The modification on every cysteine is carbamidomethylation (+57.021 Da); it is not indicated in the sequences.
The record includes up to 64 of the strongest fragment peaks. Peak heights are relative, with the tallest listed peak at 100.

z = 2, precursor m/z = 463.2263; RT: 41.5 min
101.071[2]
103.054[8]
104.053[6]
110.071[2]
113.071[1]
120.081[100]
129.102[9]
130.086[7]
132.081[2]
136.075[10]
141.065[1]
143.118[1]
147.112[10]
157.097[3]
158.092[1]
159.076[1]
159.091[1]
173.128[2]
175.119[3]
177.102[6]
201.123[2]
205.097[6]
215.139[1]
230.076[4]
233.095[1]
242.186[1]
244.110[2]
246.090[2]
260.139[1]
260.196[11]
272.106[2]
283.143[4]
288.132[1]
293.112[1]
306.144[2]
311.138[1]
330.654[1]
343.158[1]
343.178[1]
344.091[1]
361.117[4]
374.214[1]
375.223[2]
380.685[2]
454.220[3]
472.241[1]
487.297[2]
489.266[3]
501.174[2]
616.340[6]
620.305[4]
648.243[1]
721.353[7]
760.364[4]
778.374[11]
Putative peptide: FGTMNDLK
Assignment confidence: very strong, 99%
Molecular formula: C40H64N10O13S; Monoisotopic mass: 924.4375 Da; Error: +0.6 ppm; Bond coverage: 7 of 7; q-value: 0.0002; Order taken from the database: none
Fragment assignments: M immonium (104.053); F immonium (120.081); y1-H2O (129.102); y1-NH3 (130.086); int. GT-H2O (141.065); y1 (147.112); int. GT (159.076); a2 (177.102); b2 (205.097); int. ND (230.076); int. TM (233.095); y2-H2O (242.186); int. MN (246.090); y2 (260.196); b3-H2O (288.132); b3 (306.144); int. NDL (343.158); int. MND (361.117); y3 (375.223); y7-H2O 2+ (380.685); parent-H2O 2+ (454.220); y4-NH3 (472.241); y4 (489.266); y5 (620.305); b6-H2O (648.243); y6 (721.353); y7-H2O (760.364); y7 (778.374)

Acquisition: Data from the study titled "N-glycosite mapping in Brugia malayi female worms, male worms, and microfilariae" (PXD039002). Taxon: Brugia malayi. The sample: material: microfilariae; time: microfilariae; treatment: PNGase F deglycosylation in 18O water; extract: total tryptic peptides (no enrichment). For digestion, trypsin was used. The instrument in this experiment was Q Exactive; ions were fragmented by HCD.